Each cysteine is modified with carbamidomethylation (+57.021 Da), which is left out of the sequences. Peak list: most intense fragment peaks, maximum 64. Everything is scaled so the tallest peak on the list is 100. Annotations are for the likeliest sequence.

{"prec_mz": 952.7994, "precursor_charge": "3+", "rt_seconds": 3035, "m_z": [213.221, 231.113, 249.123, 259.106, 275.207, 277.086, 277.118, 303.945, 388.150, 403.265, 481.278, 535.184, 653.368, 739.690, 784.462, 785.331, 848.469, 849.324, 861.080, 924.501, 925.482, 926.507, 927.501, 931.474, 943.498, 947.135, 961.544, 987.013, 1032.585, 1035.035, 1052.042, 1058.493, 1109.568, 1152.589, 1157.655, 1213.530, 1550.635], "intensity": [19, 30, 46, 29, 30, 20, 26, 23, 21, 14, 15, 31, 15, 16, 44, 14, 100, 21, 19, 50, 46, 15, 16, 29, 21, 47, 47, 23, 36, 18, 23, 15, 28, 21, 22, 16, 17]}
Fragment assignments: {"249.123": "a2", "259.106": "b2-H2O", "275.207": "y2", "277.086": "int. EM(+15.99)", "277.118": "b2", "388.150": "b3-H2O", "403.265": "y3", "481.278": "y8^2+", "535.184": "b4-H2O", "784.462": "y7-CH4SO", "848.469": "y7", "931.474": "y16^2+", "947.135": "precursor-NH3^3+", "961.544": "y8", "987.013": "y17-NH3^2+", "1032.585": "y9", "1052.042": "y18^2+", "1152.589": "y20^2+"}
Candidates, best first:
* EFEM(+15.99)SNLQSKIEDEQALGM(+15.99)QLQKK - very likely
Calculated monoisotopic mass: 2855.3681 Da; Precursor mass error: +2.9 ppm; Backbone bonds with an ion: 9 of 23; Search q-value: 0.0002; Measured neutral mass: 2855.376 Da; Residues the ladder does not order: E1-F2, E3-M4, S5-N6, L7-Q8, S9-Q15, G18-L21

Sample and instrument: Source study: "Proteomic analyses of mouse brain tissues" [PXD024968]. Sample organism: Mus musculus. Protease: trypsin. Fragmentation by HCD; spectra measured on Q Exactive HF.